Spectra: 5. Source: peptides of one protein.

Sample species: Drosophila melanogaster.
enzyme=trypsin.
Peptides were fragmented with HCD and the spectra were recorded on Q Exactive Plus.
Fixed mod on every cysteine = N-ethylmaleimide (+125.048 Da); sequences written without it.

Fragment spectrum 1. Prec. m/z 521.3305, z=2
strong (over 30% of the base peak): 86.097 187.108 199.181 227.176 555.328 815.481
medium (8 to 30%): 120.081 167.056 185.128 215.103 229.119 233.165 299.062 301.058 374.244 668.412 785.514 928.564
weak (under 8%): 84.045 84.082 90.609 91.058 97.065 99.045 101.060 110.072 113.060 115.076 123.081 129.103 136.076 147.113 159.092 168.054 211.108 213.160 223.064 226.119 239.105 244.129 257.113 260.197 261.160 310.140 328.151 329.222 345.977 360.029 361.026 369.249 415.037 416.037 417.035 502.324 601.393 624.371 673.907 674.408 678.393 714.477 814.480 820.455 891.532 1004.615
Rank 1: ILFIWAIR(+10)
Confidence in the match: 99%
Other contenders: -
Ions assigned: [(185.128, "y1 +R(+10)"), (369.249, "y3 +AI"), (555.328, "y4 +W"), (668.412, "y5 +I"), (815.481, "y6 +F"), (928.564, "y7 +L"), (227.176, "b2 +IL"), (374.244, "b3 +F"), (199.181, "a2"), (233.165, "internal-LF-28"), (261.160, "internal-LF"), (86.097, "immonium L/I"), (120.081, "immonium F"), (159.092, "immonium W")]

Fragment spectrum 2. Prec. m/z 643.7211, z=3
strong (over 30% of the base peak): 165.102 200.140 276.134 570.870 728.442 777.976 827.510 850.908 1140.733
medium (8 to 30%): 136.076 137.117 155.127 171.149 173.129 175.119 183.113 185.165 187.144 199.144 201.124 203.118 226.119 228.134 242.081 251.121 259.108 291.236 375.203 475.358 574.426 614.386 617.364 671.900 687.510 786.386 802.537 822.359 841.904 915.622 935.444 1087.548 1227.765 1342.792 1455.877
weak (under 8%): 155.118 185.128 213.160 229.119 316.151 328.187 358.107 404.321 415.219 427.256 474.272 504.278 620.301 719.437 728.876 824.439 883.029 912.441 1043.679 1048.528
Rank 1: FQVVLDSPQLDLVALK(+8)K(+8)
Confidence in the match: 99%
Other contenders: -
Ions assigned: [(155.127, "y1 +K(+8)"), (291.236, "y2 +K(+8)"), (404.321, "y3 +L"), (475.358, "y4 +A"), (574.426, "y5 +V"), (687.510, "y6 +L"), (802.537, "y7 +D"), (915.622, "y8 +L"), (1043.679, "y9 +Q"), (1140.733, "y10 +P"), (570.870, "y10^2"), (1227.765, "y11 +S"), (614.386, "y11^2"), (1342.792, "y12 +D"), (671.900, "y12^2"), (1455.877, "y13 +L"), (728.442, "y13^2"), (777.976, "y14^2 +V"), (827.510, "y15^2 +V"), (276.134, "b2 +FQ"), (375.203, "b3 +V"), (474.272, "b4 +V"), (137.117, "y1-18"), (719.437, "y13-18^2"), (883.029, "y16-17^2"), (259.108, "b2-17"), (171.149, "internal-VV-28"), (185.128, "internal-AL"), (185.165, "internal-VL-28"), (199.144, "internal-VV"), (200.140, "internal-QV-28"), (201.124, "internal-LD-28"), (213.160, "internal-VL"), (226.119, "internal-PQ"), (228.134, "internal-QV"), (229.119, "internal-LD"), (316.151, "internal-LDS"), (328.187, "internal-VLD"), (415.219, "internal-VLDS"), (427.256, "internal-VVLD")]

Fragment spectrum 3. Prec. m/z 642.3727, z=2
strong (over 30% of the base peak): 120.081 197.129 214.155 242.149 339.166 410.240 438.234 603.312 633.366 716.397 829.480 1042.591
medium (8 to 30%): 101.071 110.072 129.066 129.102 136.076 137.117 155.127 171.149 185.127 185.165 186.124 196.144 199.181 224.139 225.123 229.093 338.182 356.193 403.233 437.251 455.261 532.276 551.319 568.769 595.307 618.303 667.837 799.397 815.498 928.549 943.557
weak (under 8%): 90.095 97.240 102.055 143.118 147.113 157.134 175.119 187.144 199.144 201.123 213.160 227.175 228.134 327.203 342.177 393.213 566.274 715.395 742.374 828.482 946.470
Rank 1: QINVLLAEAFR(+10)
Confidence in the match: 99%
Other contenders: -
Ions assigned: [(185.127, "y1 +R(+10)"), (403.233, "y3 +AF"), (532.276, "y4 +E"), (603.312, "y5 +A"), (716.397, "y6 +L"), (829.480, "y7 +L"), (928.549, "y8 +V"), (1042.591, "y9 +N"), (242.149, "b2 +QI"), (356.193, "b3 +N"), (455.261, "b4 +V"), (224.139, "b2-18"), (225.123, "b2-17"), (338.182, "b3-18"), (339.166, "b3-17"), (437.251, "b4-18"), (438.234, "b4-17"), (551.319, "b5-17"), (101.071, "a1"), (214.155, "a2"), (633.366, "prec-18^2"), (185.165, "internal-VL-28"), (199.181, "internal-LL-28"), (213.160, "internal-VL"), (227.175, "internal-LL"), (228.134, "internal-IN"), (327.203, "internal-INV"), (102.055, "immonium E"), (120.081, "immonium F")]

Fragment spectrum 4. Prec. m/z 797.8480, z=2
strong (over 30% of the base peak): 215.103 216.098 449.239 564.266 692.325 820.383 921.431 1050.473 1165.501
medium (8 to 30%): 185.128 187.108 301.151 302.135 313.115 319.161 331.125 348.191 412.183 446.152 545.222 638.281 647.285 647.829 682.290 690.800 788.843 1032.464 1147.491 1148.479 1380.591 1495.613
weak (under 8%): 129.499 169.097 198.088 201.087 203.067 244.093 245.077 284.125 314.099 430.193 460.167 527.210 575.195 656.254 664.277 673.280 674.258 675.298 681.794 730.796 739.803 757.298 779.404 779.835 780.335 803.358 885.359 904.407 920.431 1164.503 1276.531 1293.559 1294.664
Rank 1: VDSQDETQQDTYR(+10)
Confidence in the match: 99%
Other contenders: -
Ions assigned: [(185.128, "y1 +R(+10)"), (348.191, "y2 +Y"), (449.239, "y3 +T"), (564.266, "y4 +D"), (692.325, "y5 +Q"), (820.383, "y6 +Q"), (921.431, "y7 +T"), (1050.473, "y8 +E"), (1165.501, "y9 +D"), (1293.559, "y10 +Q"), (647.285, "y10^2"), (1380.591, "y11 +S"), (690.800, "y11^2"), (1495.613, "y12 +D"), (215.103, "b2 +VD"), (302.135, "b3 +S"), (430.193, "b4 +Q"), (545.222, "b5 +D"), (674.258, "b6 +E"), (675.298, "y5-17"), (803.358, "y6-17"), (904.407, "y7-17"), (1032.464, "y8-18"), (1147.491, "y9-18"), (1148.479, "y9-17"), (1276.531, "y10-17"), (638.281, "y10-18^2"), (681.794, "y11-18^2"), (682.290, "y11-17^2"), (739.803, "y12-17^2"), (284.125, "b3-18"), (412.183, "b4-18"), (527.210, "b5-18"), (656.254, "b6-18"), (757.298, "b7-18"), (885.359, "b8-18"), (187.108, "a2"), (788.843, "prec-18^2"), (198.088, "internal-SQ-18"), (203.067, "internal-DS"), (216.098, "internal-SQ"), (244.093, "internal-QD"), (245.077, "internal-DE"), (313.115, "internal-DSQ-18"), (331.125, "internal-DSQ"), (446.152, "internal-DSQD"), (460.167, "internal-SQDE")]

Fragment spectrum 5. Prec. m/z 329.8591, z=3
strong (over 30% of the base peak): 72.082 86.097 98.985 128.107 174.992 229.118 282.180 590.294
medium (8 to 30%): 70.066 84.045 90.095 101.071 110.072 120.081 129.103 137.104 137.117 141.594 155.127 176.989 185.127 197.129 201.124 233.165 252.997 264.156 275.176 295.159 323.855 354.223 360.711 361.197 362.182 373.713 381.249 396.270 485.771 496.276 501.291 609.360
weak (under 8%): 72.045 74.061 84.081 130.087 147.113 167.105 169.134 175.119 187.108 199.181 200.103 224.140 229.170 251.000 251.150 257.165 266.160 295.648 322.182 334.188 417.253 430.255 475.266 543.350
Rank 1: QIHIDVPR(+10)
Confidence in the match: 99%
Other contenders: -
Ions assigned: [(185.127, "y1 +R(+10)"), (282.180, "y2 +P"), (141.594, "y2^2"), (381.249, "y3 +V"), (496.276, "y4 +D"), (609.360, "y5 +I"), (373.713, "y6^2 +H"), (430.255, "y7^2 +I"), (224.140, "b2-18"), (361.197, "b3-18"), (362.182, "b3-17"), (475.266, "b4-17"), (590.294, "b5-17"), (295.159, "b5-18^2"), (295.648, "b5-17^2"), (101.071, "a1"), (323.855, "prec-18^3"), (169.134, "internal-VP-28"), (197.129, "internal-VP"), (201.124, "internal-ID-28"), (229.118, "internal-ID"), (251.150, "internal-IH"), (70.066, "immonium P"), (72.082, "immonium V"), (84.045, "immonium Q-17"), (86.097, "immonium L/I"), (110.072, "immonium H")]

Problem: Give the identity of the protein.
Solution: LD44506p (Tbc1d22, Q95RC5).

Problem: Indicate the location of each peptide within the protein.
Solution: FQVVLDSPQLDLVALKK (225-241), VDSQDETQQDTYR (291-303), QIHIDVPR (304-311), ILFIWAIR (331-338), QINVLLAEAFR (520-530).

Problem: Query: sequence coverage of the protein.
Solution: 57 of its 546 residues (10%).